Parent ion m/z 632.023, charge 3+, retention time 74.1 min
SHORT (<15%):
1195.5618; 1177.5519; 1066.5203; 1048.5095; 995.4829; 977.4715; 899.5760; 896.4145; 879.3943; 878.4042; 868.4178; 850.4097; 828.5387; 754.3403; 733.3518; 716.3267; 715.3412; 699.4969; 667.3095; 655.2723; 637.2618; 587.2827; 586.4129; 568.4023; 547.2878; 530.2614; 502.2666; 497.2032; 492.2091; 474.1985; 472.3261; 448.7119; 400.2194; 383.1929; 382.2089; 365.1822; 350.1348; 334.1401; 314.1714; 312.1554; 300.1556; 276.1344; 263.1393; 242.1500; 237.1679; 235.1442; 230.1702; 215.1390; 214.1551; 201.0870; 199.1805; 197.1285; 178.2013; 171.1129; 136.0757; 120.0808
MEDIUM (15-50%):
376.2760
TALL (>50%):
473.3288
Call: QLSAFGEYVAEILPK[+229.1629]
Conf.: 99%
Modified residues: a TMT 6/10/11-plex tag on K15
Molecular formula: C86[13C]4H141N18[15N]O25
Calculated mass: 1893.0451 Da
Intensity explained: 90%
Cleavages seen: 11 of 14
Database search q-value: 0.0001
From protein: NADH dehydrogenase [ubiquinone] iron-sulfur protein 3, mitochondrial (Ndufs3, Q9DCT2)
Organism: Mus musculus
Observed mass: 1893.047 Da
Residues whose order the peaks leave open: Q1-L2, S3-A4, G6-E7
Fragment assignments:
473.3288,y2
376.2760,y1
586.4129,y3
896.4145,b8
237.1679,y2^2
136.0757,imm Y
878.4042,b8-H2O
230.1702,cleaved tag
733.3518,b7
715.3412,b7-H2O
201.0870,internal AE
977.4715,b9-H2O
530.2614,b5-NH3
699.4969,y4
383.1929,b4-NH3
214.1551,a2
1177.5519,b11-H2O
716.3267,b7-NH3
879.3943,b8-NH3
1048.5095,b10-H2O
334.1401,internal FGE
587.2827,b6-NH3
995.4829,b9
899.5760,y6
828.5387,y5
242.1500,b2
120.0808,imm F
350.1348,internal GEY
312.1554,b3-NH3
382.2089,b4-H2O
547.2878,b5
314.1714,internal AEI
1066.5203,b10
300.1556,internal VAE
1195.5618,b11
497.2032,internal FGEY
868.4178,a8
235.1442,internal YV-CO
568.4023,y3-H2O
400.2194,b4
171.1129,internal VA
263.1393,internal YV
276.1344,internal AFG

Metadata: Sampled organism(s): Mus musculus. Sample details: run type: fraction series; material: liver; genotype: Hlcs floxed; time: 24 h fasted; tmt mix: eGFP-injected control and iCre-injected Hlcs liver knockout; fraction: 4. The protease used was trypsin. Instrument: Orbitrap Fusion Lumos (fragmentation by HCD).